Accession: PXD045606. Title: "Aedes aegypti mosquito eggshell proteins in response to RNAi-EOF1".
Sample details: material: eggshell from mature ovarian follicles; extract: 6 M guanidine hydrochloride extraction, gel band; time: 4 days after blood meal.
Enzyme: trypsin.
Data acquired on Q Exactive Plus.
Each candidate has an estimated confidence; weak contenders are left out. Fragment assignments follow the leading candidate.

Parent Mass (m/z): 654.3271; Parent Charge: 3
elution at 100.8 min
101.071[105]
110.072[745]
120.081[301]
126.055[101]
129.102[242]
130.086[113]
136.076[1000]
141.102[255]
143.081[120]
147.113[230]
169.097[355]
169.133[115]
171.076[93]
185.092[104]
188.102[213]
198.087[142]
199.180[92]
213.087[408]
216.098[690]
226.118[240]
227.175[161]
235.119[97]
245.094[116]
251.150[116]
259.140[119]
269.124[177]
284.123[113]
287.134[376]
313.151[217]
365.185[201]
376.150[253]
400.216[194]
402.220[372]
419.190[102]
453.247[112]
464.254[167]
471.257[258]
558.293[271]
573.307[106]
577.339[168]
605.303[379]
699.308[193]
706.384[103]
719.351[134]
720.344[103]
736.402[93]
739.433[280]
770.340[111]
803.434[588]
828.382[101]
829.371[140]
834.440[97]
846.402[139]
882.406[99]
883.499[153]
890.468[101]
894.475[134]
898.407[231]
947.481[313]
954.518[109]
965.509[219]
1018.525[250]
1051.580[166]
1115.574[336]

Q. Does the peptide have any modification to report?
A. Yes, the following: oxidation on M17.

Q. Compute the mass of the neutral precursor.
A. The expression (m/z − 1.00728) × 3 evaluates to 1959.959 Da.

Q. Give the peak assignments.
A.
* 147.113 = y1+ +K
* 365.185 = y3+ +M(ox)A
* 464.254 = y4+ +V
* 577.339 = y5+ +L
* 706.384 = y6+ +E
* 803.434 = y7+ +P
* 402.220 = y7++
* 890.468 = y8+ +S
* 947.481 = y9+ +G
* 1018.525 = y10+ +A
* 1115.574 = y11+ +P
* 558.293 = y11++
* 216.098 = b2+ +NT
* 287.134 = b3+ +A
* 400.216 = b4+ +L
* 471.257 = b5+ +A
* 846.402 = b8+ +PDY
* 129.102 = y1-H2O+
* 130.086 = y1-NH3+
* 739.433 = y7-CH4SO+
* 1051.580 = y11-CH4SO+
* 198.087 = b2-H2O+
* 269.124 = b3-H2O+
* 453.247 = b5-H2O+
* 828.382 = b8-H2O+
* 829.371 = b8-NH3+
* 188.102 = a2+
* 259.140 = a3+
* 141.102 = int(AP-CO)
* 169.097 = int(AP)
* 185.092 = int(SP)
* 213.087 = int(PD)
* 226.118 = int(PAG)
* 284.123 = int(APD)
* 313.151 = int(PAGS)
* 376.150 = int(PDY)
* 136.076 = imm Y

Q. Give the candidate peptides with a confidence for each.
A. NTALAPDYPAGSPELVM(ox)AK
P(correct): 0.99
Other candidates: n/a
Probably mixed in: GHVFEEAQVAGTPM(ox)FVVK (3+, m/z 654.66): b6+ 699.308, y6+ 736.402, y8+ 894.475, b8+ 898.407, y9+ 965.509